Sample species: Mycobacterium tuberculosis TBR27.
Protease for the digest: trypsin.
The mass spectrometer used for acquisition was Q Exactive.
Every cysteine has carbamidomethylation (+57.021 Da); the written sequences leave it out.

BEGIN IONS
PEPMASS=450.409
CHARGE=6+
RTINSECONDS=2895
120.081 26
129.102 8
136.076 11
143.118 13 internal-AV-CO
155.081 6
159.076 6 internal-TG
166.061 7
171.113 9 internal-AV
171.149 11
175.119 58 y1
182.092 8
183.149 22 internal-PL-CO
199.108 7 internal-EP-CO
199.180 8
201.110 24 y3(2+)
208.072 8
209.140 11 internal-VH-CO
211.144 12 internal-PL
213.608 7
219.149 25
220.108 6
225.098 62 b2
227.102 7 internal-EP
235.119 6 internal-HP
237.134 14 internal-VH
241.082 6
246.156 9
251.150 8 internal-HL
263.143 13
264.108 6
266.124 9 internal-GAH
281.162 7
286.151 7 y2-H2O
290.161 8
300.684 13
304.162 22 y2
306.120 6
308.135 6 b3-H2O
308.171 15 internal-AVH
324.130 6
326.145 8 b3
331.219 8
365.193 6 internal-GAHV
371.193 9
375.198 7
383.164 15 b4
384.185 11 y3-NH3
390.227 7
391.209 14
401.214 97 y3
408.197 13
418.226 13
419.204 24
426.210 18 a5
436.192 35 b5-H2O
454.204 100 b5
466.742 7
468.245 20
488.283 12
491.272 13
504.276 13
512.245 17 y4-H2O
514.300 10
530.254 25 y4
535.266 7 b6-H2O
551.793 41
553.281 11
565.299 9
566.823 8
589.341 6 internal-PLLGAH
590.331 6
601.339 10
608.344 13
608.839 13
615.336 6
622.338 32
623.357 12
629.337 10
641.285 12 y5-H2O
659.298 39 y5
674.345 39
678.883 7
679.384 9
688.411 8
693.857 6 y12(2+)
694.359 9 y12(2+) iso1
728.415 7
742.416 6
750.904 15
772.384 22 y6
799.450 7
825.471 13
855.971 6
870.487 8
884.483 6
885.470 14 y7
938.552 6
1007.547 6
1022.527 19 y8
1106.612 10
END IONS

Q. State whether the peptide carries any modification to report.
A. No, there is none to report.

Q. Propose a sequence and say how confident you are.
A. SHTGAVQAVHPLLGAHVHLLEEPER
Confidence: 99%

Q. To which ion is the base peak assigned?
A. What appears at m/z 454.204 is b5, namely the first 5 residues (SHTGA), charge 1+.

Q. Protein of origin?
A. Mycolipanoate synthase (msl3, A0A089QRB9), residues 889 to 913.